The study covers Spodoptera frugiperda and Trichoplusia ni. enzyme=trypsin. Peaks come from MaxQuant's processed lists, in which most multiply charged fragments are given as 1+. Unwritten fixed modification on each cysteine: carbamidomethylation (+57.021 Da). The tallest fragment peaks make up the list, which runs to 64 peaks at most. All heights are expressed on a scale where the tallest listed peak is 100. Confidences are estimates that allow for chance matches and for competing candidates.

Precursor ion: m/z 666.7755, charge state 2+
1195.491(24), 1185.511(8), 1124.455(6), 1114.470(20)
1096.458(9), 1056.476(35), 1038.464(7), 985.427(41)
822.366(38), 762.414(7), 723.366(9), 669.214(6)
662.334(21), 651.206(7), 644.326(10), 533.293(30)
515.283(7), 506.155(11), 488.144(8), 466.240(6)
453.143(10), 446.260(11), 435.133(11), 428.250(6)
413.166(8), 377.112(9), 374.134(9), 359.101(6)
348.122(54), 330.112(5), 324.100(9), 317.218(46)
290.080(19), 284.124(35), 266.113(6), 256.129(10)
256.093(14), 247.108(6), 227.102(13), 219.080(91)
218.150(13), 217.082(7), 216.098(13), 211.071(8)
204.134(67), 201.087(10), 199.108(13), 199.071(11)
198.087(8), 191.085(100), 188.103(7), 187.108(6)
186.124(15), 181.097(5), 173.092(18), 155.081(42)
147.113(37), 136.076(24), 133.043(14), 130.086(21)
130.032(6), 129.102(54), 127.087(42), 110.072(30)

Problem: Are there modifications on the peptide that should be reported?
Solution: Yes, the peptide has oxidation on M1.

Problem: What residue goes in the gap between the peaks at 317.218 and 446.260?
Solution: The peaks are 129.042 apart, matching glutamate (E) with residue mass 129.043.

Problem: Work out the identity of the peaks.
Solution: 147.113: y1 +K | 204.134: y2 +G | 317.218: y3 +L | 446.260: y4 +E | 533.293: y5 +S | 662.334: y6 +E | 822.366: y7 +C | 985.427: y8 +Y | 1114.470: y9 +E | 1185.511: y10 +A | 219.080: b2 +M(+15.99)A | 348.122: b3 +E | 129.102: y1-H2O | 130.086: y1-NH3 | 186.124: y2-H2O | 187.108: y2-NH3 | 428.250: y4-H2O | 515.283: y5-H2O | 644.326: y6-H2O | 1096.458: y9-H2O | 155.081: b2-CH4SO | 284.124: b3-CH4SO | 330.112: b3-H2O | 191.085: a2 | 173.092: internal-AE-CO | 199.071: internal-ES-H2O | 201.087: internal-AE | 217.082: internal-ES | 290.080: internal-CE | 324.100: internal-YC | 359.101: internal-CES-H2O | 377.112: internal-CES | 435.133: internal-EYC-H2O | 453.143: internal-EYC | 506.155: internal-CESE | 133.043: imm C(cam) | 136.076: imm Y

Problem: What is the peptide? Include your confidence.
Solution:
1. M(+15.99)AEYCESELGK, 99%

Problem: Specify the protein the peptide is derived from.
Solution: SFRICE_035220 (SFRICE_035220, A0A2H1W482, Spodoptera frugiperda), residues 127 to 137 (shared; other genes: 1).

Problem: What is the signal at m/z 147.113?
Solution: The ion y1 gives the peak at m/z 147.113; it corresponds to the last residue (K), charge 1+.

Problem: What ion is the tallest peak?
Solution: The ion at m/z 191.085 is a2, corresponding to the first 2 residues (MA), charge 1+, minus CO.

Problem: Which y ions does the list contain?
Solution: y1, y2, y3, y4, y5, y6, y7, y8, y9 and y10.